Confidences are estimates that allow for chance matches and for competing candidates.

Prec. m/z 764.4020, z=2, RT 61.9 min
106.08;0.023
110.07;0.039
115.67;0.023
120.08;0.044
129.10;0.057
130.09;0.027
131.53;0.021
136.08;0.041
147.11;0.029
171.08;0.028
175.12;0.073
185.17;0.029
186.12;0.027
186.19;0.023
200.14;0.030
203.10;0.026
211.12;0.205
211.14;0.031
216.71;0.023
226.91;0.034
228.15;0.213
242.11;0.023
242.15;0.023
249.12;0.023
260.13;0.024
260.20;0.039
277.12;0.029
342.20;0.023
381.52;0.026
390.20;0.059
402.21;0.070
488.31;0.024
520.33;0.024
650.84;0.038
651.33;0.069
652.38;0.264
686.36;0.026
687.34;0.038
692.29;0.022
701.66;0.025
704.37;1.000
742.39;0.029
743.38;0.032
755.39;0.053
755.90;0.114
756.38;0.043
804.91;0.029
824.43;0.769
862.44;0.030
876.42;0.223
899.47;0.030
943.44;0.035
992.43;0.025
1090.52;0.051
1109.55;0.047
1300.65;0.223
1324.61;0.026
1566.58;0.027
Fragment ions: {"immonium F": 120.08, "y1": 175.12, "b2-NH3": 211.12, "b2": 228.15, "y3-NH3": 402.21, "b5-NH3": 520.33, "b6": 652.38, "y6-H2O": 686.36, "y6-NH3": 687.34, "y6": 704.37, "p-H2O++": 755.39, "b8": 824.43, "y8": 876.42, "y10": 1090.52, "b11": 1109.55, "y12": 1300.65}
Match: ARPIVDGDPTSPFR (prob. 90%)
Mods: none
Calculated monoisotopic mass: 1526.7841 Da
Error: +3.5 ppm
Matched intensity: 71%
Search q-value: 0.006
Species: Pristionchus pacificus
Measured neutral mass: 1526.789 Da

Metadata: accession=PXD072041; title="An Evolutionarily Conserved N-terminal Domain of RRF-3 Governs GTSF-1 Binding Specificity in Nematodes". The study covers Caenorhabditis briggsae and Pristionchus pacificus. Proteins were cut into peptides with trypsin. The mass spectrometer used was Q Exactive Plus, with HCD as the fragmentation method.